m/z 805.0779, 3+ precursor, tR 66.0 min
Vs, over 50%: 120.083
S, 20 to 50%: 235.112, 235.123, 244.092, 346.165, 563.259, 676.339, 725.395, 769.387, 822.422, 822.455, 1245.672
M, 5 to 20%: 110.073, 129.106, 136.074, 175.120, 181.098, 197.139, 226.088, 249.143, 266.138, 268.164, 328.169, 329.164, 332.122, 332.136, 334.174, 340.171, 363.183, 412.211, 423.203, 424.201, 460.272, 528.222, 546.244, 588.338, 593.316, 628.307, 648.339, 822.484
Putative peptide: DSFVSSSLPTFFYIPHQEALK [90%]
PTMs: none; Formula: C114H165N25O33; Error: +4.8 ppm; Explained intensity: 40%; Backbone bonds with an ion: 5 of 20; From protein: Unconventional myosin-IXa (Myo9a, Q8C170); Position in protein: 1419-1439; Organism: Mus musculus; Residues whose order the peaks leave open: D1-F11, F12-I14, E18-K21
Matched peaks: 460.272 y4+, 588.338 y5+ +Q, 725.395 y6+ +H, 822.455 y7+ +P, 1245.672 y10+ +FYI, 332.122 b3-H2O+, 563.259 internal PHQEA, 676.339 internal PHQEAL, 110.073 imm(H), 120.083 imm(F), 136.074 imm(Y)

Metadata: Sample organism: Mus musculus. Conditions of this sample: material: testis; genotype: pAcr-EGFP transgenic; extract: anti-GFP immunoprecipitation. The sample was digested using trypsin. The experiment used TripleTOF 5600 as its mass spectrometer.